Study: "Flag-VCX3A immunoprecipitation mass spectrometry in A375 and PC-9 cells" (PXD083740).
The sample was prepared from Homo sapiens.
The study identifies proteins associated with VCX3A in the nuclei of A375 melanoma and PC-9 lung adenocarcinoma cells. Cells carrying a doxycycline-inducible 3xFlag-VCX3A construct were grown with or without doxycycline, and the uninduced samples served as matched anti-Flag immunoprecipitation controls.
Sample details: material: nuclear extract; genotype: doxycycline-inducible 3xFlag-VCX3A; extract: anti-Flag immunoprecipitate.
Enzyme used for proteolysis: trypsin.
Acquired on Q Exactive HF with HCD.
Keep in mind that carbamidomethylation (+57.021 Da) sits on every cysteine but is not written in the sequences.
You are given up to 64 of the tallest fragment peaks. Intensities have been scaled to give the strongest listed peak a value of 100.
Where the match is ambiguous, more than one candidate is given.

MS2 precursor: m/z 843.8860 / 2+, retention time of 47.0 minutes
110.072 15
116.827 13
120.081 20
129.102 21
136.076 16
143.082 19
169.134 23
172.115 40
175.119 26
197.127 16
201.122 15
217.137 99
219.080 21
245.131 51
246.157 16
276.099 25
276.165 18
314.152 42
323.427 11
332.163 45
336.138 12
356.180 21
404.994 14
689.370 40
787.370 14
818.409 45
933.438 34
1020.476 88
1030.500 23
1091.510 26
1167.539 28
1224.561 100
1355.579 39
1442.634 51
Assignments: 1224.561 -> y(11), 217.137 -> a(2), 1020.476 -> y(9), 245.131 -> b(2), 1442.634 -> y(13), 332.163 -> b(3), 818.409 -> y(7), 314.152 -> b(3)-H2O, 689.370 -> y(6), 933.438 -> y(8), 1167.539 -> y(10), 175.119 -> y(1), 276.099 -> int. SMG, 219.080 -> int. SM, 120.081 -> imm. F, 276.165 -> y(2), 201.122 -> int. LS, 336.138 -> int. MGF
Peptide matches:
* MLSMGFSDEGGWLTR - 99%
Modifications: none
Calculated monoisotopic mass: 1685.7542 Da
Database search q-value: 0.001
Species: Homo sapiens
Measured neutral mass: 1685.757 Da
Order not shown by the fragments: M1-L2, G10-L13